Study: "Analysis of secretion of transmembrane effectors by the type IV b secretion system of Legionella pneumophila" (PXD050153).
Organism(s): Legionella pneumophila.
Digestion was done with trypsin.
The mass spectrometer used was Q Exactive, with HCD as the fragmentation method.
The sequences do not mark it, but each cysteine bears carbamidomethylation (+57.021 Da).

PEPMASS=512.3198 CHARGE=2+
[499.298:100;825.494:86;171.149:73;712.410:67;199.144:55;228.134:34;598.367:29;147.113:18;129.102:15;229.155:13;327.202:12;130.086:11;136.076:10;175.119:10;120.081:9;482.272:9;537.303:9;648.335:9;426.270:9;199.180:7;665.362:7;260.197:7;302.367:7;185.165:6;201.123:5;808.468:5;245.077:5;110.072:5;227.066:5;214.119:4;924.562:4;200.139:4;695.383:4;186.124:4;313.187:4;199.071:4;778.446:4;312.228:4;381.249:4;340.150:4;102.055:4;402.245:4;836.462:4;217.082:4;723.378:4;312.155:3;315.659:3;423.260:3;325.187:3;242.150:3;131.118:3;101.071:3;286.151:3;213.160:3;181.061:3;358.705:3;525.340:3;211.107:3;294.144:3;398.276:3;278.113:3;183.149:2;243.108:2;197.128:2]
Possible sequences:
1) VVINVPVQR [firm]
Mods: none; Elemental formula: C46H82N14O12; Calculated mass: 1022.6237 Da; Precursor mass error: +1.3 ppm; Cleavages seen: 7 of 8; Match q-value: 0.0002; Order not shown by the fragments: V7-Q8
Fragment annotation: 101.071 [immonium Q], 171.149 [a2], 175.119 [y1], 185.165 [int(VI-CO)], 186.124 [int(NV-CO)], 197.128 [int(VP)], 199.144 [b2], 200.139 [int(IN-CO)], 213.160 [int(VI)], 214.119 [int(NV)], 228.134 [int(IN)], 286.151 [y2-NH3], 312.228 [b3], 325.187 [int(PVQ)], 327.202 [int(VIN)], 398.276 [a4], 402.245 [y3], 426.270 [b4], 482.272 [y4-NH3], 499.298 [y4], 525.340 [b5], 598.367 [y5], 695.383 [y6-NH3], 712.410 [y6], 808.468 [y7-NH3], 825.494 [y7], 924.562 [y8]